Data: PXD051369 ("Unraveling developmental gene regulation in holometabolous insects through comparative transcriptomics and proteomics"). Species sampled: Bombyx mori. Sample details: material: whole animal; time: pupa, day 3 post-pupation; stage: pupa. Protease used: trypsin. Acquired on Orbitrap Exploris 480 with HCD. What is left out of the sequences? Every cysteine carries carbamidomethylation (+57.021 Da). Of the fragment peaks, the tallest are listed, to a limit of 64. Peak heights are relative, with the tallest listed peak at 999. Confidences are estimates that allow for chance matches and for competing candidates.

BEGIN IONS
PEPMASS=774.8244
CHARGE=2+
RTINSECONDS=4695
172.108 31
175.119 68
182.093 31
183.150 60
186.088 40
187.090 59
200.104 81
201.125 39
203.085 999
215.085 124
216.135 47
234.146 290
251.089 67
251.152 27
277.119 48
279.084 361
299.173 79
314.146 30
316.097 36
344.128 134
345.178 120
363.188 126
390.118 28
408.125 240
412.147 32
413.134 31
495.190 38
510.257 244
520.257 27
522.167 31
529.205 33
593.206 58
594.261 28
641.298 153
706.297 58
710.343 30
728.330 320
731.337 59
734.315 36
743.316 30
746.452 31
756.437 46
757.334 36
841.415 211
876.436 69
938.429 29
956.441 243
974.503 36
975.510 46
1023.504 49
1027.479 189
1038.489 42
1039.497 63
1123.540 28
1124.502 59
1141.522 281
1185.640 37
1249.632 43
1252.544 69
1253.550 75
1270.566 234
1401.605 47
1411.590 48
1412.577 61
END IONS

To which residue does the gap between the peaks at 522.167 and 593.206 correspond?
The two peaks differ by 71.039; this matches alanine (A), residue mass 71.037.

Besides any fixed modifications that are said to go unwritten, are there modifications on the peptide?
Yes. The peptide carries the following: oxidation on M1.

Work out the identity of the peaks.
int(NA): 186.088
int(LS): 201.125
b2-CH4SO: 215.085
y2-H2O: 216.135
y2: 234.146
a2: 251.089
int(FE): 277.119
b2: 279.084
b3-CH4SO: 344.128
y3-H2O: 345.178
y3: 363.188
b3-H2O: 390.118
b3: 408.125
int(SMFE): 495.190
y4: 510.257
b4: 522.167
b5-CH4SO: 529.205
b5: 593.206
y5: 641.298
y6: 728.330
y7: 841.415
y8-H2O: 938.429
y8: 956.441
y9: 1027.479
y10-NH3: 1124.502
y10: 1141.522
y11-H2O: 1252.544
y11-H2O 13C: 1253.550
y11: 1270.566
y12: 1401.605

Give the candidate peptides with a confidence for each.
M(ox)MENADLSMFESK
How sure: 0.90
Competing matches: MM(ox)ENADLSMFESK, 0.10
Localization is not certain.

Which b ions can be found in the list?
b2, b3, b4 and b5.

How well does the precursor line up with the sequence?
Calc. m/z 774.8226, error +2.4 ppm.

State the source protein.
Uncharacterized protein (A0A8R2AQY1), residues 634 to 646.

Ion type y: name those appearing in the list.
y2, y3, y4, y5, y6, y7, y8, y9, y10, y11 and y12.